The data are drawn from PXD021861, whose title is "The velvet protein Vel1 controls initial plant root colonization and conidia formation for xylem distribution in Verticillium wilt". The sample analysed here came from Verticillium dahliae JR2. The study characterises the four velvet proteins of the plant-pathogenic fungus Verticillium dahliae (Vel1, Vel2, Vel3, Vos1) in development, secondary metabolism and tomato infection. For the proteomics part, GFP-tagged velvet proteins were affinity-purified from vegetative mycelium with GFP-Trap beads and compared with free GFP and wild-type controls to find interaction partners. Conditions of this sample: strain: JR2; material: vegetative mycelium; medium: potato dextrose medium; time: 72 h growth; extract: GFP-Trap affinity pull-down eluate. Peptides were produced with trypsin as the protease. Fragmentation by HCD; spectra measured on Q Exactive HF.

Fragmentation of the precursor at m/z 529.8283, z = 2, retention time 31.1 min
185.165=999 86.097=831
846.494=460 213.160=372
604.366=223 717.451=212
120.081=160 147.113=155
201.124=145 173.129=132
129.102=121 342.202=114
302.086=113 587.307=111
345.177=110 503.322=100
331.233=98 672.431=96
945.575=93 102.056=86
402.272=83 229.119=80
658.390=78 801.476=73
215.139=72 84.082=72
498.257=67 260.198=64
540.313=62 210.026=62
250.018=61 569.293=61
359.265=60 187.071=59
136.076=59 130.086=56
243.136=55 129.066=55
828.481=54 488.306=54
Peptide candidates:
1. IVEITTAAIK 99%
Modifications: none
Elemental formula: C48H87N11O15
Bonds covered: 8 of 9
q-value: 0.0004
Protein: NADP-dependent oxidoreductase domain-containing protein (BJF96_g247, A0A2J8CH01)
Location: 57-66
Measured neutral mass: 1057.642 Da
Order not shown by the fragments: I1-V2
Marked peaks: 84.082 imm(K-NH3), 86.097 imm(L/I), 102.056 imm(E), 129.102 y1-H2O+, 130.086 y1-NH3+, 147.113 y1+, 185.165 a2+, 201.124 int. VE-CO, 213.160 b2+, 215.139 int. IT, 229.119 int. VE, 243.136 int. EI, 260.198 y2+, 331.233 y3+, 342.202 b3+, 345.177 int. TTAA, 402.272 y4+, 503.322 y5+, 604.366 y6+, 717.451 y7+, 828.481 y8-H2O+, 846.494 y8+